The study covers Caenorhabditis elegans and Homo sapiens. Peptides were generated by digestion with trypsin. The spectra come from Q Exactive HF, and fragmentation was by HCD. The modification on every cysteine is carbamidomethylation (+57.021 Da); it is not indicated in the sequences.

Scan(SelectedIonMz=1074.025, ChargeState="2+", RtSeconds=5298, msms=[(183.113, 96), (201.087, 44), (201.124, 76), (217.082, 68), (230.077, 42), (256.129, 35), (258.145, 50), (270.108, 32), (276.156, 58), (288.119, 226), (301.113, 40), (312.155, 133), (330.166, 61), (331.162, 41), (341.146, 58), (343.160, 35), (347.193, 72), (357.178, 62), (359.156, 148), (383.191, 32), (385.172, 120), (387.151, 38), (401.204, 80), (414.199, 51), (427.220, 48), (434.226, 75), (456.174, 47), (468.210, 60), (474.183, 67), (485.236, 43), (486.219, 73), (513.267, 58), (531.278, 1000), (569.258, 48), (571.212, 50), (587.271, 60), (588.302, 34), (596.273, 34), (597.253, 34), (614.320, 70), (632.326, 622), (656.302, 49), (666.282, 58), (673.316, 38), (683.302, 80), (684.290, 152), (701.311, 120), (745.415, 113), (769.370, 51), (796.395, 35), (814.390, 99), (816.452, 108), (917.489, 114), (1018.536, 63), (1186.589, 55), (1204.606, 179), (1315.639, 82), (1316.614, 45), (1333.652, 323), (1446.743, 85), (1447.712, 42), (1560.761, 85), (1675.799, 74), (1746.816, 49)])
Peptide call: ISEAADNIEEGTTAITPSAEK - very high
Modified residues: none
Chemical formula: C89H147N23O38
Explained intensity: 89%
Bond coverage: 17 of 20
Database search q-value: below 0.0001
Protein's organism: Caenorhabditis elegans
Residues the ladder does not order: I1-S2, E10-G11, E20-K21
Peak annotations: 276.16 is y2, 347.19 is y3, 434.23 is y4, 531.28 is y5, 632.33 is y6, 745.42 is y7, 816.45 is y8, 917.49 is y9, 1018.54 is y10, 1204.61 is y12, 1333.65 is y13, 1446.74 is y14, 1560.76 is y15, 1675.80 is y16, 1746.82 is y17, 201.12 is b2, 330.17 is b3, 401.20 is b4, 587.27 is b6, 701.31 is b7, 814.39 is b8, 258.15 is y2-18, 513.27 is y5-18, 614.32 is y6-18, 1186.59 is y12-18, 1315.64 is y13-18, 1316.61 is y13-17, 183.11 is b2-18, 312.16 is b3-18, 383.19 is b4-18, 569.26 is b6-18, 683.30 is b7-18, 684.29 is b7-17, 796.40 is b8-18, 673.32 is a7, 201.09 is int(EA), 217.08 is int(SE), 230.08 is int(DN), 256.13 is int(PSA), 270.11 is int(SEA-18), 288.12 is int(SEA), 301.11 is int(ADN), 331.16 is int(GTTA), 343.16 is int(DNI), 357.18 is int(NIE), 359.16 is int(SEAA), 385.17 is int(PSAE), 387.15 is int(EAAD), 414.20 is int(ADNI), 486.22 is int(NIEE)